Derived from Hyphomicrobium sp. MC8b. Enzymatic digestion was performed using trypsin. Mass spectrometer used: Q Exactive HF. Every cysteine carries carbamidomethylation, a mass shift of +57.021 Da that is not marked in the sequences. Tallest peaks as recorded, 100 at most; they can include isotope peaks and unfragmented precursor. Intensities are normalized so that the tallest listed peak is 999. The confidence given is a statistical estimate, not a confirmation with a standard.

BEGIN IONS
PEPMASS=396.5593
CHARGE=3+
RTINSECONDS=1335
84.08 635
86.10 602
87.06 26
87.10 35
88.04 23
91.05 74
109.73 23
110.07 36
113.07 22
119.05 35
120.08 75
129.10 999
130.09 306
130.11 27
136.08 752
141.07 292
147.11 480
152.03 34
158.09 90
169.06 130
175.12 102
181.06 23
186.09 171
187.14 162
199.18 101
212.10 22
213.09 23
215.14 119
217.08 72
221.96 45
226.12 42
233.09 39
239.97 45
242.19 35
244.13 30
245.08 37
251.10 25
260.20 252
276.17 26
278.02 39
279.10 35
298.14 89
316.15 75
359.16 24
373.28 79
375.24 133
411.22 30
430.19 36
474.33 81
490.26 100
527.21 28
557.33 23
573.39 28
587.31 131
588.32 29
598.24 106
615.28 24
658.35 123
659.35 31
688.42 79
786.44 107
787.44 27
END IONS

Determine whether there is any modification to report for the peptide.
No reportable modification.

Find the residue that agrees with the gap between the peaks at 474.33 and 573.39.
Observed 99.06, residue mass 99.07, matched to valine (V).

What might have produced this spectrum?
* ANADKDVTIIK - 99%

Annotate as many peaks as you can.
147.11 = y(1); 260.20 = y(2); 373.28 = y(3); 187.14 = y(3)(2+); 474.33 = y(4); 573.39 = y(5); 688.42 = y(6); 186.09 = b(2); 615.28 = b(6); 129.10 = y(1)-H2O; 130.09 = y(1)-NH3; 242.19 = y(2)-H2O; 169.06 = b(2)-NH3; 598.24 = b(6)-NH3; 158.09 = a(2); 298.14 = internal DVT-H2O; 316.15 = internal DVT; 84.08 = K-NH3 immonium; 86.10 = L/I immonium; 87.06 = N immonium; 88.04 = D immonium; 87.10 = L/I immonium M+1; 130.11 = y(1)-H2O M+1

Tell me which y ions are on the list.
y1, y2, y3, y4, y5 and y6.

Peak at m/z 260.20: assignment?
That's y(2) at m/z 260.20, in other words the last 2 residues (IK), charge 1+.

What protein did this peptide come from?
Protein HflC (SAMN04488557_2655, A0A1I7NPX8, Hyphomicrobium facile), residues 207 to 217.